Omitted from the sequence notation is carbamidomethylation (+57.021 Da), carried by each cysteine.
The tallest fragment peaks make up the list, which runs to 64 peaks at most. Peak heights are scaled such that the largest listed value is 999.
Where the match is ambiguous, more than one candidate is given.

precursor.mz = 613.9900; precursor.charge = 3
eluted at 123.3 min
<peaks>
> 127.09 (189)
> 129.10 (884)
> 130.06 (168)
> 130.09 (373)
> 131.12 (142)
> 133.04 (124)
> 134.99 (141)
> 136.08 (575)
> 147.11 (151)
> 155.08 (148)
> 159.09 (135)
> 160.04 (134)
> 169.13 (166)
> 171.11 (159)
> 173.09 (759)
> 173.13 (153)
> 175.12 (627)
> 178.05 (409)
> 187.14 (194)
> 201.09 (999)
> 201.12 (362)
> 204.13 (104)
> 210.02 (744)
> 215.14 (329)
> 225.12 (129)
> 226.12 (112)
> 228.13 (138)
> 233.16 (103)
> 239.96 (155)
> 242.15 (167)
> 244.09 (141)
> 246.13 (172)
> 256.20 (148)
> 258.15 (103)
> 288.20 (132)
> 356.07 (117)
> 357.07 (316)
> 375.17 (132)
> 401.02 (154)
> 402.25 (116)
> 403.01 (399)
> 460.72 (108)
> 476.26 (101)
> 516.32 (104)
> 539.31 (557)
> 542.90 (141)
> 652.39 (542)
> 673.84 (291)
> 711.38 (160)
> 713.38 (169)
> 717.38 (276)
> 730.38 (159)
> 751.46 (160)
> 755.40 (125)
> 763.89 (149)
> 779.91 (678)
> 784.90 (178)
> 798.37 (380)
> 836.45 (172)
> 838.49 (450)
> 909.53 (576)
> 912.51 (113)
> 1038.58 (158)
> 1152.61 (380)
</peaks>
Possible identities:
  AELTCLNEASVLHNLR	0.90
Modifications: only the fixed ones; Bond coverage: 13 of 15
Peak annotations: 133.04 imm(C(cam)); 173.09 a2; 175.12 y1; 201.09 b2; 258.15 internal ASV; 288.20 y2; 375.17 internal LTC; 402.25 y3; 539.31 y4; 652.39 y5; 713.38 y12++; 751.46 y6; 763.89 y13++; 838.49 y7; 909.53 y8; 1038.58 y9; 1152.61 y10

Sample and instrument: Sample source (organism): Homo sapiens. Extracellular matrix remodelling in varicose saphenous veins was compared with normal saphenous veins using proteomics. ECM proteins were sequentially extracted with NaCl and guanidine hydrochloride from tissue of six patients per group. Recorded for this sample: material: saphenous vein tissue; clinical group: varicose vein; extract: 4 M guanidine hydrochloride extract. Fragmentation mode: HCD.